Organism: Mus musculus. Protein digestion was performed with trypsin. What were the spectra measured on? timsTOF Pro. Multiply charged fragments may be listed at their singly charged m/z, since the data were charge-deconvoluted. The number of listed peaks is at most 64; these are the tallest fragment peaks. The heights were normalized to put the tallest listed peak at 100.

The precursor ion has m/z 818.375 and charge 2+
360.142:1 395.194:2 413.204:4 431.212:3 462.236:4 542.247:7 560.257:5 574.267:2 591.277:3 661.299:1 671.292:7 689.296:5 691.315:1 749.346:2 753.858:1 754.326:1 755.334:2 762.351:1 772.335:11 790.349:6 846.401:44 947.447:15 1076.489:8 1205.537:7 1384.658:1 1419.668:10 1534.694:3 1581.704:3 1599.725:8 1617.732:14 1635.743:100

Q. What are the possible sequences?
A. ESK(hib)EETPGTEWEK
Est. probability: 90%

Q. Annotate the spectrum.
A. 360.142: internal-EET | 413.204: b3-H2O | 431.212: b3 | 462.236: y3 | 542.247: b4-H2O | 560.257: b4 | 591.277: y4 | 671.292: b5-H2O | 689.296: b5 | 749.346: y6 | 753.858: y12^2+ | 762.351: a6 | 772.335: b6-H2O | 790.349: b6 | 846.401: y7 | 947.447: y8 | 1076.489: y9 | 1205.537: y10 | 1419.668: y11 | 1635.743: parent

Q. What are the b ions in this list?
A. b3, b4, b5 and b6.

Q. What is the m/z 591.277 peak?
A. m/z 591.277 is identified as y4, representing the last 4 residues (EWEK), charge 1+.